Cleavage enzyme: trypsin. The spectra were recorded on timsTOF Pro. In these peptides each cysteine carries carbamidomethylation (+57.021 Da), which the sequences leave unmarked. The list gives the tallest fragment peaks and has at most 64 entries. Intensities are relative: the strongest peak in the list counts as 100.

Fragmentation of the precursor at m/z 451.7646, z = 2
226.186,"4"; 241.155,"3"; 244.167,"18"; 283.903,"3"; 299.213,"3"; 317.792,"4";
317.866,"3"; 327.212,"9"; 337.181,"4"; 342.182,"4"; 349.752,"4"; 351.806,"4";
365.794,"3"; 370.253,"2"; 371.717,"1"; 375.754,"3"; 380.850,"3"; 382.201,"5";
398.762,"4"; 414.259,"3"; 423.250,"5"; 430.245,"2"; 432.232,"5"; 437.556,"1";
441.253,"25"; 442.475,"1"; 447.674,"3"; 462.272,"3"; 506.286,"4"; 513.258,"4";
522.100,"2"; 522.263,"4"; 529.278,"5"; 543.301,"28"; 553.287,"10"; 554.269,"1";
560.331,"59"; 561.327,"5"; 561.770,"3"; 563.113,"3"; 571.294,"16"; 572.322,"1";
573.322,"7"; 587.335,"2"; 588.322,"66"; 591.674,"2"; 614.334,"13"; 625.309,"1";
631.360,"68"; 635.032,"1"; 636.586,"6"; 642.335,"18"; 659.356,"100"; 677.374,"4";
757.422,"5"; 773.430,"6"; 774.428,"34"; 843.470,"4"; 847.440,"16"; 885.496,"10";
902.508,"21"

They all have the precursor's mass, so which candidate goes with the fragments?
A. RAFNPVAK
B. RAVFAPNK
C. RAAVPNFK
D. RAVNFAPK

Answer D: RAVNFAPK.

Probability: 90%
Marked peaks: 244.167 y2; 299.213 a3; 327.212 b3; 423.250 b4-H2O; 441.253 b4; 462.272 y4; 560.331 a5; 571.294 b5-NH3; 588.322 b5; 631.360 a6; 642.335 b6-NH3; 659.356 b6